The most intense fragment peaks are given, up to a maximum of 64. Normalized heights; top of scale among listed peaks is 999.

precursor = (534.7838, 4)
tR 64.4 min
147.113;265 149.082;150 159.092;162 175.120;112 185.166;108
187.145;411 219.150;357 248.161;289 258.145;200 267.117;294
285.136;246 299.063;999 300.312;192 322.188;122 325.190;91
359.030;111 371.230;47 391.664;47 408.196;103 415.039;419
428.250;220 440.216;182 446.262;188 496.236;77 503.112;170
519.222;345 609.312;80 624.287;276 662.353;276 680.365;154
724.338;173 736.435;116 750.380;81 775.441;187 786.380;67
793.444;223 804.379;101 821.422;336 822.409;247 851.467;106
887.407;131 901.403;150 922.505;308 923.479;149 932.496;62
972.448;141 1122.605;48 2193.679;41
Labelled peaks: [(147.11, "y1 +K"), (736.44, "y6"), (851.47, "y7 +D"), (922.51, "y8 +A"), (285.14, "b2 +FH"), (496.24, "b4 +PN"), (609.31, "b5 +I"), (724.34, "b6 +D"), (887.41, "b7 +Y"), (258.15, "y2-NH3"), (371.23, "y3-NH3")]
Ranked matches:
* FHPNIDYLTLADGYKLQK, probability 0.99
Formula: C100H150N24O28
Theoretical neutral mass: 2135.1051 Da
Error: +0.4 ppm
Matched intensity: 19%
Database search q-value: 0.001
Source protein: Rhoptry-associated protein 1 (PF3D7_1410400, Q8ILZ1)
Taxon: Plasmodium falciparum

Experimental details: Sample species: Plasmodium falciparum 3D7. The sample: strain: 3D7. Proteolysis: trypsin. Tandem mass spectra were obtained on Q Exactive HF-X by means of HCD fragmentation.